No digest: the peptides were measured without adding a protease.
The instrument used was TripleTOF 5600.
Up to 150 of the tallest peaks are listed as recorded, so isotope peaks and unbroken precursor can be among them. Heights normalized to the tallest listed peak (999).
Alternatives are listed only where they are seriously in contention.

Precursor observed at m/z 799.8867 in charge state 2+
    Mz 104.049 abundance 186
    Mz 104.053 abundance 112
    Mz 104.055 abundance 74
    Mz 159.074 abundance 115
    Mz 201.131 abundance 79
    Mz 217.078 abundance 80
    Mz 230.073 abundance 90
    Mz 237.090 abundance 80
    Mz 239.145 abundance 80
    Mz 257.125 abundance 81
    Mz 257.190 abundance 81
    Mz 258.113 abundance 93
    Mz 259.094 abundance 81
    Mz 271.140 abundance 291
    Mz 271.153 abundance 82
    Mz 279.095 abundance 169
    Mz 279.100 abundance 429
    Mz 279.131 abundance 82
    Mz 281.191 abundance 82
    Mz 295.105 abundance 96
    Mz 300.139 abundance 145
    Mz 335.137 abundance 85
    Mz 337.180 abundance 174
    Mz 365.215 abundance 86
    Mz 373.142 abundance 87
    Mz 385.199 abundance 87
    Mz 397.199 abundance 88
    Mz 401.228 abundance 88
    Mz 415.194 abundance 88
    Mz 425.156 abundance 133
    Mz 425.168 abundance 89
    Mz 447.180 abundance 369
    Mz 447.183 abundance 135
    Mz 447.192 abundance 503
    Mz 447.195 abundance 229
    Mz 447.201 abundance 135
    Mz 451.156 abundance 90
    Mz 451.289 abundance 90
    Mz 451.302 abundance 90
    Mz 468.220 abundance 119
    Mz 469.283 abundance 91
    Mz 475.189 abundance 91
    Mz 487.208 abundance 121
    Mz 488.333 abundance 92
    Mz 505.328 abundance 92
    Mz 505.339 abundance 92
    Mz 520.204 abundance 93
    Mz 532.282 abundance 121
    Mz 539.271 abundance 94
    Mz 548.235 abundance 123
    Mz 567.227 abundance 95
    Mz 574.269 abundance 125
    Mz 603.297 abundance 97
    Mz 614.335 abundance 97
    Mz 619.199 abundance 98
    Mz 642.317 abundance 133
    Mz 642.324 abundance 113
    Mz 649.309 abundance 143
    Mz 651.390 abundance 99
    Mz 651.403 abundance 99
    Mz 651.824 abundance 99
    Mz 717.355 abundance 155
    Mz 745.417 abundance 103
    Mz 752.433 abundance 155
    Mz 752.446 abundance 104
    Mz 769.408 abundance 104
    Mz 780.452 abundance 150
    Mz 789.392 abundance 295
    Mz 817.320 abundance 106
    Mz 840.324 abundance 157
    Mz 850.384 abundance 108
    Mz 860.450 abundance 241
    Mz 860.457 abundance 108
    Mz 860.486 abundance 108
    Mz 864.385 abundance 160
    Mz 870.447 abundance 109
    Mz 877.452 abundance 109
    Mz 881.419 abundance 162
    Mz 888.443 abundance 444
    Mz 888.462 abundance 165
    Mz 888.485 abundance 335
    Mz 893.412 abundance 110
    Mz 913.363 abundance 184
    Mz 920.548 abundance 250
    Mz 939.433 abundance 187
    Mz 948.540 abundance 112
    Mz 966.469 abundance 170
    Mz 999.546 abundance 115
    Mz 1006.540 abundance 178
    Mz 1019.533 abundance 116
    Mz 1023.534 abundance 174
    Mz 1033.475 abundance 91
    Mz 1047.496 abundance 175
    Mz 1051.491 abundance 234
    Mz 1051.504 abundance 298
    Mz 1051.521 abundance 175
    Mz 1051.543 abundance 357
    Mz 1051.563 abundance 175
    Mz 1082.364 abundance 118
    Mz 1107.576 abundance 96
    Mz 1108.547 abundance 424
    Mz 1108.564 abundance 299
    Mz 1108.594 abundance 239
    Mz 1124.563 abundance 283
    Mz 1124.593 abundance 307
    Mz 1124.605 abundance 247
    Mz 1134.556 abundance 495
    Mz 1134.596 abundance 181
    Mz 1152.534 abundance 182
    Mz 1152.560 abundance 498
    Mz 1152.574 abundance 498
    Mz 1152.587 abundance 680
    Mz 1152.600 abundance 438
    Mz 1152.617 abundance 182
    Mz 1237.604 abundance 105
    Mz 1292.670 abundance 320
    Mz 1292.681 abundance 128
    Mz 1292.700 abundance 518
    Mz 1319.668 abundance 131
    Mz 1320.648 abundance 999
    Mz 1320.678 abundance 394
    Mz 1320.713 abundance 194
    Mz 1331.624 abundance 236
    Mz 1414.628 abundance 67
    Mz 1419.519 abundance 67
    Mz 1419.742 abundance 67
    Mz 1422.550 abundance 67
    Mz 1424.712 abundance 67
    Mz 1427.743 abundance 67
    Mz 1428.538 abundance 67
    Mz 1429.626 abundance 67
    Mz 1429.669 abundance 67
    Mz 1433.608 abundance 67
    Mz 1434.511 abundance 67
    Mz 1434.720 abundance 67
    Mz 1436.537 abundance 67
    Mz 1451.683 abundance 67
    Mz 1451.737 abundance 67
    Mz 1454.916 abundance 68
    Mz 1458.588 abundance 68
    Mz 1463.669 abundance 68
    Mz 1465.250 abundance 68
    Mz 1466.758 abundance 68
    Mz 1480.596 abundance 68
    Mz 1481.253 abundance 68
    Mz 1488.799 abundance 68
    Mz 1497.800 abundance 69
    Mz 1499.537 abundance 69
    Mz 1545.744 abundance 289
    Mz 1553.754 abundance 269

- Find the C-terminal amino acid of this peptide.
  Glutamate (E)

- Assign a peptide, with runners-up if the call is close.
  DAADIRFVYTPAME
Match confidence: 99%
Next best: none in contention

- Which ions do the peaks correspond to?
  279.10 y2, 447.19 y4, 548.24 y5, 258.11 b3, 373.14 b4, 642.32 b6, 789.39 b7, 888.46 b8, 1051.52 b9, 1152.57 b10, 1320.65 b12, 1451.68 b13, 939.43 y8-18, 870.45 b8-18, 1134.56 b10-18, 651.82 b12-18^2, 717.36 b13-18^2, 159.07 a2, 614.34 a6, 860.46 a8, 1023.53 a9, 1124.56 a10, 1292.67 a12, 300.14 int(PAM), 532.28 int(DIRF), 104.05 imm M

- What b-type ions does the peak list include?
  b3, b4, b6, b7, b8, b9, b10, b12 and b13.

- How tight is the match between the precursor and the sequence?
  Error in ppm: +8.9 (calculated m/z 799.8796).